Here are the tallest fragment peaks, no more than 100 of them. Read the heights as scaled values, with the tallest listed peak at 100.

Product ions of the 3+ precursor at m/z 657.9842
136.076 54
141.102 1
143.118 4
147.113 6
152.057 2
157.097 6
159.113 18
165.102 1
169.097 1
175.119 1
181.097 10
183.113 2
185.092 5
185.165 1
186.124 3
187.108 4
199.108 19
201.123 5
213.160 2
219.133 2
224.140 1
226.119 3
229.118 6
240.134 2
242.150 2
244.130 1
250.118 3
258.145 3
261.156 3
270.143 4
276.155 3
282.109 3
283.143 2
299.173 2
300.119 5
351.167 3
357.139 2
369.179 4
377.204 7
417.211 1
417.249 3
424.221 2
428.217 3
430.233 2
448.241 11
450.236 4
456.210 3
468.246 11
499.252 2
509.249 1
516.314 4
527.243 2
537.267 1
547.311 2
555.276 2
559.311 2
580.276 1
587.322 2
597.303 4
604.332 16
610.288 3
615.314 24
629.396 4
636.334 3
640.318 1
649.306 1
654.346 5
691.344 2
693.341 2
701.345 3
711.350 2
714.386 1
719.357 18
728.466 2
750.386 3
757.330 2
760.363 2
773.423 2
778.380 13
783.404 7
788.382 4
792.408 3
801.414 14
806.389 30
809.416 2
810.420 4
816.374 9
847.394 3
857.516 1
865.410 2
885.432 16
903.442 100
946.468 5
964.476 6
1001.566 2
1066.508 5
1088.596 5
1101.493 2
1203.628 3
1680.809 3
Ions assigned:
y1	147.113
y2	276.155
y3	377.204
y4	448.241
y5	547.311
y6	604.332
y7	719.357
y8	806.389
y9	903.442
y10	1066.508
b2	244.130
y2-H2O	258.145
y4-H2O	430.233
y7-H2O	701.345
y8-H2O	788.382
y9-H2O	885.432
b2-H2O	226.119
int GV	157.097
int TV-H2O	183.113
int PS	185.092
int TV	201.123
int PSD-H2O	282.109
int PSD	300.119
int PSDG	357.139
int PSDGV	456.210
int PSDGVA	527.243
Y immonium	136.076
Putative peptide: [Carbamidomethyl]-SVPMSTVFYPSDGVATEK, likely, 65% or other, unlikely, 35%

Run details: Taxonomy: Mus musculus. Recorded for this sample: strain: NOD; material: pancreatic islets. Protein digestion was performed with trypsin. The experiment used timsTOF as its mass spectrometer. Multiply charged fragments may be listed at their singly charged m/z, since the data were charge-deconvoluted.